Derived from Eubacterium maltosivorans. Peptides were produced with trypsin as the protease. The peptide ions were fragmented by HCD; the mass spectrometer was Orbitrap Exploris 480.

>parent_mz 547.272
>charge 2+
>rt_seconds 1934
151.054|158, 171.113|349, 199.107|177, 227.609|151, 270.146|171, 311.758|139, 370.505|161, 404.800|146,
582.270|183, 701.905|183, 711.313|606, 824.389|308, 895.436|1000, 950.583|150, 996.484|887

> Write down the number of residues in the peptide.
Number of residues: 9.

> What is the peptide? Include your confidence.
  PTAIEFMER (prob. 99%)

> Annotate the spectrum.
y4+ 582.270
y5+ 711.313
y6+ 824.389
y7+ 895.436
y8+ 996.484
b2+ 199.107
b3+ 270.146
a2+ 171.113

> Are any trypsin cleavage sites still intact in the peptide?
The peptide contains none.

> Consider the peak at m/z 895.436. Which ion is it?
That's y7+ at m/z 895.436, in other words the last 7 residues (AIEFMER), charge 1+.

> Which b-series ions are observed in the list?
b2 and b3.

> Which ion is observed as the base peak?
What appears at m/z 895.436 is y7+, namely the last 7 residues (AIEFMER), charge 1+.